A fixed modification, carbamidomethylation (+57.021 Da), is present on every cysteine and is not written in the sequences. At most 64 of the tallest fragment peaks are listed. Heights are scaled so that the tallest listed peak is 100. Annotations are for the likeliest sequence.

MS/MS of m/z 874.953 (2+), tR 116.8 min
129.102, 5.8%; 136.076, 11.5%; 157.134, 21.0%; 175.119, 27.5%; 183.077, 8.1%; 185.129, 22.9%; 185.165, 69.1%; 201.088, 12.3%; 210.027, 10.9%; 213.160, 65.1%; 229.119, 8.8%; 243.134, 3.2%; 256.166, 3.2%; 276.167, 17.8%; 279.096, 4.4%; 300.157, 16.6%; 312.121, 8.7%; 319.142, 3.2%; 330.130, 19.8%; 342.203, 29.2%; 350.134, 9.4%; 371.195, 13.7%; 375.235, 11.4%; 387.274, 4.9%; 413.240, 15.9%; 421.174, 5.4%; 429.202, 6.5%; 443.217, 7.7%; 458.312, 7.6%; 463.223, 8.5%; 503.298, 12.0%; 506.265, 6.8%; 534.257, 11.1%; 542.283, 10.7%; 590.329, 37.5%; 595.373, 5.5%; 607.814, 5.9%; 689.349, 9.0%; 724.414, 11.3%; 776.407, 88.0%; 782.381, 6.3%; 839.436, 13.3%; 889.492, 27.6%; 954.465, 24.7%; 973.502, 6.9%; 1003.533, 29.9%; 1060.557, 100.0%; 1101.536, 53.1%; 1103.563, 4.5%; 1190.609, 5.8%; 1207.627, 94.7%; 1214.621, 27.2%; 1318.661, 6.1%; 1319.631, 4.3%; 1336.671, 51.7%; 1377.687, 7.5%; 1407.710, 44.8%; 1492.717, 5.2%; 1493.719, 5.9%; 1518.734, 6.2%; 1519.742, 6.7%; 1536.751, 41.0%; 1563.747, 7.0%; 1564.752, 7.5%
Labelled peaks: y9 (1060.557), y10 (1207.627), y6 (776.407), a2 (185.165), b2 (213.160), y11 (1336.671), y12 (1407.710), y13 (1536.751), y5 (590.329), y8 (1003.533), b3 (342.203), y7 (889.492), y1 (175.119), internal EAE (330.130), y2 (276.167), internal VEA (300.157), b4 (413.240), internal EA (201.088), y4 (503.298), y3 (375.235), b5 (542.283), b6 (689.349), internal VE (229.119), internal EAE-18 (312.121), internal EA-18 (183.077), b9 (973.502), y13-18 iso1 (1519.742), internal VEAE (429.202), y13-18 (1518.734), y11-18 (1318.661), y10-17 (1190.609), y11-17 (1319.631), internal FGN (319.142)
First choice: LVEAEFGNIWSQVTR
P(correct): 99%
Modified residues: none; Calculated mass: 1747.8893 Da; Share of listed intensity explained: 72%; Cleavages seen: 13 of 14; Precursor neutral mass: 1747.891 Da; Order not fixed by the main ion series: L1-V2

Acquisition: The proteins were cleaved with trypsin. Note that the instrument was Q Exactive.